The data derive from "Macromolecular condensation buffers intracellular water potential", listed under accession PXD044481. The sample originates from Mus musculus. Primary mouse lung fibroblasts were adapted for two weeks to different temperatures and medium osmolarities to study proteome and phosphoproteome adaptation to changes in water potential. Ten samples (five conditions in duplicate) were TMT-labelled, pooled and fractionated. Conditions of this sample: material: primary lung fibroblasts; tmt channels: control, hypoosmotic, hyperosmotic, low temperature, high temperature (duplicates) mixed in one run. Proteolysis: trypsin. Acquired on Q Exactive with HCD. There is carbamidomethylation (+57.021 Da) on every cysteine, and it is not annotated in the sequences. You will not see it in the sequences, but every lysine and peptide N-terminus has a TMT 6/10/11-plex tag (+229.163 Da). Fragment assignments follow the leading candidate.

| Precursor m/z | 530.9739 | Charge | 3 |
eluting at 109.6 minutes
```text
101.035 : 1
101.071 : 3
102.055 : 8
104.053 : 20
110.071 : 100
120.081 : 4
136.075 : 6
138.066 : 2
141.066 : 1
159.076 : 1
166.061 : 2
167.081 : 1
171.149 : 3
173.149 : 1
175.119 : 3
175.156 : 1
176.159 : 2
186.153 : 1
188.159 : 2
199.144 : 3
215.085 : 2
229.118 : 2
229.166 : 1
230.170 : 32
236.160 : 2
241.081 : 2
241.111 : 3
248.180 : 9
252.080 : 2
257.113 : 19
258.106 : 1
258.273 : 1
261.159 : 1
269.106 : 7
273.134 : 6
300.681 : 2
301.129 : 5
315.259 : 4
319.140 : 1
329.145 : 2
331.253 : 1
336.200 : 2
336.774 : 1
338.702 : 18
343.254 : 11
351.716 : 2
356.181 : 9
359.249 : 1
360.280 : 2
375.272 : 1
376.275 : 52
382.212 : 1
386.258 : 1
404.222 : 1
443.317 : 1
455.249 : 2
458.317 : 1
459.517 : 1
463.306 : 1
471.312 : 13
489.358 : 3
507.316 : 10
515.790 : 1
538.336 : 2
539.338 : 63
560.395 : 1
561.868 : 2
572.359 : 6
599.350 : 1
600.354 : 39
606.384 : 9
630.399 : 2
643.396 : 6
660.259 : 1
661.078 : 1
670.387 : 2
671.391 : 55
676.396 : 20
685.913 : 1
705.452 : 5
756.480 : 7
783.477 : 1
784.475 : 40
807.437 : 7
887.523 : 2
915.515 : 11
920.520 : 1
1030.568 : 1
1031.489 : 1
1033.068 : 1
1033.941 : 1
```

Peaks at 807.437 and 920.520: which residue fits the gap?
Gap of 113.083 observed, consistent with residue mass 113.084 for leucine or isoleucine (L/I).

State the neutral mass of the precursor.
1589.900 Da, calculated as (m/z − 1.00728) × 3.

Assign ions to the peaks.
101.071: Imm-Q | 102.055: Imm-E | 104.053: Imm-M | 110.071: Imm-H | 136.075: Imm-Y | 230.170: tag ion | 241.111: internal-MH-CO | 258.106: internal-QE | 269.106: internal-MH | 273.134: internal-HY-CO | 301.129: internal-HY | 315.259: a1 | 329.145: internal-QEA | 338.702: y3^2 | 343.254: b1 | 359.249: y1-NH3 | 376.275: y1 | 404.222: y4^2 | 443.317: a2 | 471.312: b2 | 539.338: y2 | 572.359: a3 | 600.354: b3 | 643.396: a4 | 671.391: b4 | 676.396: y3 | 756.480: a5 | 784.475: b5 | 807.437: y4 | 887.523: a6 | 915.515: b6 | 920.520: y5

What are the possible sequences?
LQEALMHYK (99%)

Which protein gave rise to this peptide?
UDP-N-acetylglucosamine--peptide N-acetylglucosaminyltransferase 110 kDa subunit (Ogt, Q8CGY8), residues 377 to 385.